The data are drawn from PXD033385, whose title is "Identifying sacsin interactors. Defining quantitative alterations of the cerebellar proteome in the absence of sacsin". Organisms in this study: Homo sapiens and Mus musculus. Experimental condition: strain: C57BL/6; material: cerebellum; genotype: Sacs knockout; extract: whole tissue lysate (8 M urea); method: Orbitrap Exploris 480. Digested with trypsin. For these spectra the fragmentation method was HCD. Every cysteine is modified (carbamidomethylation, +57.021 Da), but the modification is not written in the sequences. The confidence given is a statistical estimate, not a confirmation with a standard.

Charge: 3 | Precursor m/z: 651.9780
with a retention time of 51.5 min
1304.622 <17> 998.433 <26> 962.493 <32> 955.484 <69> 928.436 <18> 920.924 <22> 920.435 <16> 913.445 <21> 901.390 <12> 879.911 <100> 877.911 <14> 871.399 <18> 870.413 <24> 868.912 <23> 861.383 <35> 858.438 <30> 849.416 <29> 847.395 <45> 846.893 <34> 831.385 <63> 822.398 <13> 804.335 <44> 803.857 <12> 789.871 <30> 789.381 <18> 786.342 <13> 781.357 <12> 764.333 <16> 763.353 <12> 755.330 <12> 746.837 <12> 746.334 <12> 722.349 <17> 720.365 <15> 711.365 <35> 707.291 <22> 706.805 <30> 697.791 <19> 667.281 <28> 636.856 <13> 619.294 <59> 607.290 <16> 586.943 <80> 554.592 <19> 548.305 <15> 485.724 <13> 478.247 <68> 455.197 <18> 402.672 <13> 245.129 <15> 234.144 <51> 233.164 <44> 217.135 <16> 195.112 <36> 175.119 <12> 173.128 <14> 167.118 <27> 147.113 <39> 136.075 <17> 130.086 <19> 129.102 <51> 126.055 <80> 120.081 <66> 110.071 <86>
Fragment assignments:
175.119 y1
607.290 y5
720.365 y6
849.416 y7
962.493 y8
789.871 y14(2+)
847.395 y15(2+)
920.924 y16(2+)
789.381 b14(2+)
781.357 y14-17(2+)
233.164 a2
120.081 immonium F
Proposed peptides: {"LFDSN(deam)NDGKLELTEMAR": 0.50, "LFDSNN(deam)DGKLELTEMAR": 0.45}